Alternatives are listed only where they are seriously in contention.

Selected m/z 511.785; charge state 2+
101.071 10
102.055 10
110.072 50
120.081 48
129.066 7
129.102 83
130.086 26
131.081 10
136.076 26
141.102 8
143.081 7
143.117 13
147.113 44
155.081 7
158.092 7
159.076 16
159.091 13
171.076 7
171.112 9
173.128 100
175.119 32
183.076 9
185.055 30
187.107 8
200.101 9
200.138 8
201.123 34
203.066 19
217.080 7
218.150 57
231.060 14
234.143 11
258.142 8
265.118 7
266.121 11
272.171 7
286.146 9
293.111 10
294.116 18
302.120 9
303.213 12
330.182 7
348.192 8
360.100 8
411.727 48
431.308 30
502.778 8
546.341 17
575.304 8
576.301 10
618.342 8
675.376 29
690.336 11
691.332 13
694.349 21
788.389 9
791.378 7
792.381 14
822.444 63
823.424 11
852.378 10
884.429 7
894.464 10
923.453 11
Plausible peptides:
  SLFEDKRK [99%]
Modifications: none
Molecular formula: C45H75N13O14
Calculated mass: 1021.5556 Da
Intensity explained: 47%
Bond coverage: 6 of 7
Source protein: Transmembrane emp24 domain-containing protein 5 (Tmed5, Q9CXE7)
Location: 219-226
Measured neutral mass: 1021.555 Da
Order taken from the database: S1-L2
Assigned peaks: 102.055 = immonium E; 120.081 = immonium F; 129.102 = y1-H2O+; 130.086 = y1-NH3+; 147.113 = y1+; 173.128 = a2+; 201.123 = b2+; 303.213 = y2+; 330.182 = b3-H2O+; 348.192 = b3+; 411.727 = y6++; 431.308 = y3+; 502.778 = parent-H2O++; 546.341 = y4+; 675.376 = y5+; 822.444 = y6+

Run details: The sample analysed here came from Mus musculus. Conditions of this sample: genotype: wild type; material: lung; extract: integral membrane fraction (carbonate-extracted); time: adult. The proteins had been digested by trypsin.